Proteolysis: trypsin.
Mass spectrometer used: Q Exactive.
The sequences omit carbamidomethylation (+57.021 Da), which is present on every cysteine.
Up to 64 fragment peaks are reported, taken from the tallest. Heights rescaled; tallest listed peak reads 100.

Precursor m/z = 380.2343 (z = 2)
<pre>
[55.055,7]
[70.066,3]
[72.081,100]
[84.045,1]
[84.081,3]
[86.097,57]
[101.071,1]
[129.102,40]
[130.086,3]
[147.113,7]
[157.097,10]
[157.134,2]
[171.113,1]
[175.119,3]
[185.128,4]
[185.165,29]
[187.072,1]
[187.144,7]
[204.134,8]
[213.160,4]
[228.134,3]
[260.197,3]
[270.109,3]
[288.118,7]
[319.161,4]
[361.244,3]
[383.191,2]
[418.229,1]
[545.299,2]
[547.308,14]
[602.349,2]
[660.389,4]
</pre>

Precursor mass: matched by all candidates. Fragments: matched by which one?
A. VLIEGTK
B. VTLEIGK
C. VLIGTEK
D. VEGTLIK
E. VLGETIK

Option E. Counting the matched b and y ions gives 4 for A, 3 for B, 4 for C, 3 for D and 6 for E.

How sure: firm
Peak annotations:
m/z 72.081: immonium V
m/z 84.045: immonium E-H2O
m/z 84.081: immonium K-NH3
m/z 86.097: immonium L/I
m/z 129.102: y(1)-H2O+
m/z 130.086: y(1)-NH3+
m/z 147.113: y(1)+
m/z 171.113: internal-LG
m/z 185.165: a(2)+
m/z 187.072: internal-GE
m/z 213.160: b(2)+
m/z 260.197: y(2)+
m/z 270.109: internal-GET-H2O
m/z 288.118: internal-GET
m/z 361.244: y(3)+
m/z 547.308: y(5)+
m/z 660.389: y(6)+
Probably co-isolated: GVALVDGK [z=2] - b(2)+ 157.097, y(2)+ 204.134, b(3)+ 228.134, y(3)+ 319.161, y(4)+ 418.229, y(6)+ 602.349